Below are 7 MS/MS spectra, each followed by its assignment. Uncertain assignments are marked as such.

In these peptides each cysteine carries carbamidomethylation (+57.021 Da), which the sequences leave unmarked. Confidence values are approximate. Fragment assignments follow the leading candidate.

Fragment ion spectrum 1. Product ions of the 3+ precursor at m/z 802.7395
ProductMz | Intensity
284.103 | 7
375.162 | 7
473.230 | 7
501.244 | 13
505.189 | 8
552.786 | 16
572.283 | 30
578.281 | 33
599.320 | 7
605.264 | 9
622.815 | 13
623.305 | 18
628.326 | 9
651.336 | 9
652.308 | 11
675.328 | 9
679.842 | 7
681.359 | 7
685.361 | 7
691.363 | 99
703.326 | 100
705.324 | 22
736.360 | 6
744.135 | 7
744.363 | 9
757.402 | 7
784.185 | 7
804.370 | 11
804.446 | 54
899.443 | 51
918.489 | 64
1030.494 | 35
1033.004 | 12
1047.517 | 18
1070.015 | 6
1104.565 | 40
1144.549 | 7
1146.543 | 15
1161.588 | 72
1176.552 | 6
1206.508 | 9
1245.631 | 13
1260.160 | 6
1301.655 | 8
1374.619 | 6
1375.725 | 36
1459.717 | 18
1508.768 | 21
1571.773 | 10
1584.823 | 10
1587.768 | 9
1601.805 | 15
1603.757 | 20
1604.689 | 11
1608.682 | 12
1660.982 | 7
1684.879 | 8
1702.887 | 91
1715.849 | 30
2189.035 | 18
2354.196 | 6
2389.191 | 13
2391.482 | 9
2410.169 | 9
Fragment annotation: 501.244: b5, 552.786: y9 2+, 572.283: b6, 578.281: y5, 599.320: internal PVMK(hib)G, 622.815: b11 2+, 651.336: b12 2+, 675.328: a7, 679.842: y11-NH3 2+, 691.363: y6, 703.326: b7, 736.360: y19 3+, 744.363: b13 2+, 804.446: y7, 899.443: b9, 918.489: y8, 1030.494: b10, 1033.004: y17 2+, 1104.565: y9, 1144.549: y10-NH3, 1161.588: y10, 1301.655: b12, 1375.725: y11, 1684.879: y14-H2O, 1702.887: y14, 2189.035: y19-H2O
Peptide candidates:
#1 VVAACAMPVMK(hib)GWNILTNSEK picked at isotope +1 (prob. 0.90)
Share of listed intensity explained: 67%; Backbone bonds with an ion: 13 of 20; Taxon: Mus musculus; Order taken from the database: P8-V9, T17-K21

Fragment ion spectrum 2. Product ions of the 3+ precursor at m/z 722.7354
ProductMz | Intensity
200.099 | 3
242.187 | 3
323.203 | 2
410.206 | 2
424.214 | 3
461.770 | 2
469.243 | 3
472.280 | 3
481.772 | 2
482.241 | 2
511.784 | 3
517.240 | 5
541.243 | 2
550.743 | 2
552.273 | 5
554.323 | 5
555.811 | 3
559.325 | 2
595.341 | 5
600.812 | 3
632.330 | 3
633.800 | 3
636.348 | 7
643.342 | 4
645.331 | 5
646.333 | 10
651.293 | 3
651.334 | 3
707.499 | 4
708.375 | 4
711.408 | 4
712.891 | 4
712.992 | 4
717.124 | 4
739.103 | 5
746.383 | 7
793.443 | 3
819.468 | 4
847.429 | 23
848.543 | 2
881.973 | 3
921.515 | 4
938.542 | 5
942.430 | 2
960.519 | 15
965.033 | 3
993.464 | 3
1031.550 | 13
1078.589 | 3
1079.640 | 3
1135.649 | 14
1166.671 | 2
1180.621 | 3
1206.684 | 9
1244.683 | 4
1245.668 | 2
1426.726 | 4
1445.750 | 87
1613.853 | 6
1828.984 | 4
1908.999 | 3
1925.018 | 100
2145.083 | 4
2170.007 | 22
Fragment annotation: 242.187: b2, 410.206: internal PTNP, 424.214: y7 2+, 552.273: internal PTNPAA, 554.323: b5, 559.325: b10-H2O 2+, 595.341: b11-NH3 2+, 645.331: y5, 746.383: y6, 793.443: b8, 847.429: y7, 921.515: b9, 960.519: y8, 1031.550: y9, 1135.649: b10, 1206.684: b11, 1245.668: y10, 1925.018: y17
Peptide candidates:
#1 LKPTNPAAQK(hib)ALTTPTHYK (prob. 0.90)
Share of listed intensity explained: 45%; Backbone bonds with an ion: 9 of 18; Taxon: Mus musculus; Order taken from the database: L1-K2, P3-N5, P6-A8, P15-K19

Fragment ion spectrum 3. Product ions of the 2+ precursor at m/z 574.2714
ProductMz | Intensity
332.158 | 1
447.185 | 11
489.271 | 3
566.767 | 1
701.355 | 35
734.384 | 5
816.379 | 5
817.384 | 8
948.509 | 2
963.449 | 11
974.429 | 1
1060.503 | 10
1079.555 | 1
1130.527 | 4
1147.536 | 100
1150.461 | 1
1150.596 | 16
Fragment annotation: 332.158: b3, 447.185: b4, 489.271: y3, 701.355: y5, 816.379: y6, 963.449: y7, 1060.503: y8, 1147.536: prec
Peptide candidates:
#1 SPFDPDNK(lac)R (prob. 0.75)

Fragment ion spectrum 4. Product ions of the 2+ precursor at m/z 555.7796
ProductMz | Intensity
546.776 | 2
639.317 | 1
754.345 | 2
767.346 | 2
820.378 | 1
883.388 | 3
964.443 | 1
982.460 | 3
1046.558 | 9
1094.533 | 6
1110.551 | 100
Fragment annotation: 546.776: prec-H2O 2+, 639.317: y4, 754.345: y5, 883.388: y6, 964.443: b7, 982.460: y7, 1110.551: prec
Peptide candidates:
#1 KVEDM(ox)MK(hib)K (prob. 0.20)
#2 KVEDMM(ox)K(hib)K (prob. 0.20)
The peaks do not settle the modification site.

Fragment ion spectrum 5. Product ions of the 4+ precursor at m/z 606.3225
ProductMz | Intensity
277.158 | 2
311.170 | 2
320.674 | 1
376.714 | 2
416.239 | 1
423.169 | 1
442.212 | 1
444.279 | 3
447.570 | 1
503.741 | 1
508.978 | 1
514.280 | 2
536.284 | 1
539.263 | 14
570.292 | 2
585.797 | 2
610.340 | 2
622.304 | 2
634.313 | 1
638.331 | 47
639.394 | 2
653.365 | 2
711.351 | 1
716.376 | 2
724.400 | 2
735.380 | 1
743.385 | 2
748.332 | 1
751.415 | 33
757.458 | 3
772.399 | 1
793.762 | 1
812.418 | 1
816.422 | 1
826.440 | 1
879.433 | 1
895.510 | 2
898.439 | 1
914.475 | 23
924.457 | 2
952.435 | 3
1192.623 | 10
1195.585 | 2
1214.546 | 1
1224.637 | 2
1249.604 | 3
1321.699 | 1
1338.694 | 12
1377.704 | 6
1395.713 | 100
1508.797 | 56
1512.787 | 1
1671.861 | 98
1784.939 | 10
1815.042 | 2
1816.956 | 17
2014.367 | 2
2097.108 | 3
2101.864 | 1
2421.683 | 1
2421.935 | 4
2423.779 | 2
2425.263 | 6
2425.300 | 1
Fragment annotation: 311.170: internal PNV, 442.212: internal VMPN, 444.279: y4, 539.263: b5, 610.340: a6, 638.331: b6, 751.415: b7, 757.458: y7, 914.475: b8, 1338.694: y12, 1377.704: y13-H2O, 1395.713: y13, 1508.797: y14, 1671.861: y15, 1784.939: y16
Peptide candidates:
#1 PVMPNVIYIGGINCHQGKPLSK (prob. 0.90)
Share of listed intensity explained: 79%; Backbone bonds with an ion: 8 of 21; Taxon: Mus musculus; Order taken from the database: P1-N5, G11-H15, Q16-K18, P19-K22

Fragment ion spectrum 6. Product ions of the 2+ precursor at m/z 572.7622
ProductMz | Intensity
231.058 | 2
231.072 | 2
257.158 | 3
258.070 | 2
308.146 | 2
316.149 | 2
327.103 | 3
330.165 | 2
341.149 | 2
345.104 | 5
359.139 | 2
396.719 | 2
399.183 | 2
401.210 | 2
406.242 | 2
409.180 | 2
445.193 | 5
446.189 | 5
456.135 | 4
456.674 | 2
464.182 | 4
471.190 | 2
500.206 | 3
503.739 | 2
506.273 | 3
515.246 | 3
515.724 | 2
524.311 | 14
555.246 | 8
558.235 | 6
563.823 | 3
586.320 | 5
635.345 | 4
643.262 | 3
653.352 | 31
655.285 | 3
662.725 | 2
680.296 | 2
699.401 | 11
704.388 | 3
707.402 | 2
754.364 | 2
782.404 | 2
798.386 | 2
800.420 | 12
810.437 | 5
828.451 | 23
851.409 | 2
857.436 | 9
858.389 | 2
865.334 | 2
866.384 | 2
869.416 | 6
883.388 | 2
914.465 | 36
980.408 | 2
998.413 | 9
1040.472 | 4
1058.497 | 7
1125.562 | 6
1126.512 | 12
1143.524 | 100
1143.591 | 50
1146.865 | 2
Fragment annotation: 231.058: b2, 345.104: b4, 515.246: y8 2+, 524.311: y3, 635.345: y4-H2O, 653.352: y4, 782.404: y5-H2O, 800.420: y5, 857.436: y6, 914.465: y7, 980.408: b8-H2O, 998.413: b8
Peptide candidates:
#1 DDGGFEYK(hib)K (prob. 0.90)
Share of listed intensity explained: 27%; Backbone bonds with an ion: 7 of 8; Taxon: Mus musculus; Order taken from the database: Y7-K8

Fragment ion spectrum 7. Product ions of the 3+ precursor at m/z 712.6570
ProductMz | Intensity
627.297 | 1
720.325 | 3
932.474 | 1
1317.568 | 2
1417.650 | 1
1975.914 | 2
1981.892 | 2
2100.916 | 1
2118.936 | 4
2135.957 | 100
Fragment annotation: 720.325: y6, 932.474: y8, 1317.568: b10, 1975.914: y16, 2135.957: prec
Peptide candidates:
#1 CPNCGTHYK(hib)LVPHQMAH (prob. 0.35)

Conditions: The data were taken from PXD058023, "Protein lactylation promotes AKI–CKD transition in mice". Sample species: Mus musculus. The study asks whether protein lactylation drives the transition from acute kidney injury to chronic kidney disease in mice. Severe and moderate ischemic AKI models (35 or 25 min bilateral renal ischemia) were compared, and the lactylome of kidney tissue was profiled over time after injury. The peptides result from digestion with trypsin. The measurements were made on timsTOF Pro. Peaks come from MaxQuant's processed lists, in which most multiply charged fragments are given as 1+.